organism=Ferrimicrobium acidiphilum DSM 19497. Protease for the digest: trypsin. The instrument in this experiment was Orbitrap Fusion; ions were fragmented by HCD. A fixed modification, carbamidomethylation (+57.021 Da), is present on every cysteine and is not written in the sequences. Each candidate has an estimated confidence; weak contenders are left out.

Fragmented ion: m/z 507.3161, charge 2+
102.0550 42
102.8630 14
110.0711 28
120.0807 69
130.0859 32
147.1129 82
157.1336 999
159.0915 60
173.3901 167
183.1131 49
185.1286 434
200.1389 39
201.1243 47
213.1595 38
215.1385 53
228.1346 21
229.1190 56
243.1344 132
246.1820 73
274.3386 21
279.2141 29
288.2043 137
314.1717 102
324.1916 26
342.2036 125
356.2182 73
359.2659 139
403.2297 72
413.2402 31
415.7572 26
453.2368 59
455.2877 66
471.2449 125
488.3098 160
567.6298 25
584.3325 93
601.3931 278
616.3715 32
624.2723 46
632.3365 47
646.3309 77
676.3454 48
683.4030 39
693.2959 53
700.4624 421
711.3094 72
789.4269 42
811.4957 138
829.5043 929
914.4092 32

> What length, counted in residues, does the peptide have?
Residue count: 9.

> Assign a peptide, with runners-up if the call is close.
ALEVLELVK [99%]

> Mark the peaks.
147.1129 y1+
246.1820 y2+
359.2659 y3+
488.3098 y4+
601.3931 y5+
700.4624 y6+
829.5043 y7+
185.1286 b2+
314.1717 b3+
413.2402 b4+
130.0859 y1-NH3+
811.4957 y7-H2O+
157.1336 a2+
201.1243 EV-CO internal
213.1595 VL internal
215.1385 LE-CO internal
229.1190 EV internal
243.1344 LE internal
324.1916 LEV-H2O internal
342.2036 LEV internal
356.2182 LEL internal
455.2877 LEVL internal
471.2449 EVLE internal
102.0550 E immonium

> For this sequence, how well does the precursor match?
theoretical_mz=507.3157; error=+0.8 ppm.

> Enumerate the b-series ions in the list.
b2, b3 and b4.

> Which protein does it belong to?
Glutathione import ATP-binding protein GsiA (gsiA1, A0A0D8FYT6), residues 132 to 140.

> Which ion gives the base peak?
m/z 157.1336 is identified as a2+, representing the first 2 residues (AL), charge 1+, minus CO.